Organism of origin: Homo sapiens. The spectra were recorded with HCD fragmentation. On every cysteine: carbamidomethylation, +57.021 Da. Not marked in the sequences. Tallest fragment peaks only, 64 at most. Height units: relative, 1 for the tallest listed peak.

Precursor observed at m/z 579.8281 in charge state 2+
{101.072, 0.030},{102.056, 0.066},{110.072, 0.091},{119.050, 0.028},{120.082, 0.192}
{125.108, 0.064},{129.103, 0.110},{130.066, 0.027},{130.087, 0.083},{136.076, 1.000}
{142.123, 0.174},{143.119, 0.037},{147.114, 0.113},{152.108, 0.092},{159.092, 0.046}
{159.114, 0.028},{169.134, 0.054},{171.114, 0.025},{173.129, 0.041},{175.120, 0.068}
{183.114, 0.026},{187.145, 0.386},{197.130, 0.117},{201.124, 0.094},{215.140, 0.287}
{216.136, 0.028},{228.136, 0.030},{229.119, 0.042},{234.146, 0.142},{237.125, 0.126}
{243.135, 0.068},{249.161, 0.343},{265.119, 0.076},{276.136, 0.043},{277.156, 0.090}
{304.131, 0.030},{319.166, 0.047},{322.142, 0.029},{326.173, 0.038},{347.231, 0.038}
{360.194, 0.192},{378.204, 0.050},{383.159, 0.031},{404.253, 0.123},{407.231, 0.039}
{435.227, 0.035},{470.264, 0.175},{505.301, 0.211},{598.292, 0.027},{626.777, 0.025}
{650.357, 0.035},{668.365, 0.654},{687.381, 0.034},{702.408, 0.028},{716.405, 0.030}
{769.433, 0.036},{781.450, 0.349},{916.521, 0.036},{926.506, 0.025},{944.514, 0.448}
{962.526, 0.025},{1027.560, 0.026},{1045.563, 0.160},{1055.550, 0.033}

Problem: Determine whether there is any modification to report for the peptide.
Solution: No.

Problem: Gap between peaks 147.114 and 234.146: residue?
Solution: The spacing of 87.032 matches serine (S), whose residue mass is 87.032.

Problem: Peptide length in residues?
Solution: It contains 10 residues.

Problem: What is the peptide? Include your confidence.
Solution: LTYIYTGLSK (99%)

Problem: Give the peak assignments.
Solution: y1-H2O+ 129.103, y1-NH3+ 130.087, imm(Y) 136.076, internal GL-CO 143.119, y1+ 147.114, internal GL 171.114, internal LS-CO 173.129, internal LS-H2O 183.114, a2+ 187.145, b2-H2O+ 197.130, internal LS 201.124, b2+ 215.140, y2-H2O+ 216.136, y2+ 234.146, internal TY-CO 237.125, internal YI-CO 249.161, internal TY 265.119, internal YI 277.156, internal YTG-H2O 304.131, internal YTG 322.142, y6-NH3++ 326.173, y3+ 347.231, b3-H2O+ 360.194, b3+ 378.204, y4+ 404.253, internal IYTG 435.227, y5+ 505.301, y6-H2O+ 650.357, y6+ 668.365, y7+ 781.450, y8-H2O+ 926.506, y8+ 944.514, y9-H2O+ 1027.560, y9+ 1045.563

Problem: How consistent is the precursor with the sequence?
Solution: By calculation the m/z is 579.8239, which means an error of +7.3 ppm.

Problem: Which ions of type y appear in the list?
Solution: y1, y2, y3, y4, y5, y6, y7, y8 and y9.

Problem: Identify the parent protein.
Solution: Zinc-alpha-2-glycoprotein (AZGP1, P25311), residues 30 to 39.

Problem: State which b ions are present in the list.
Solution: b2 and b3.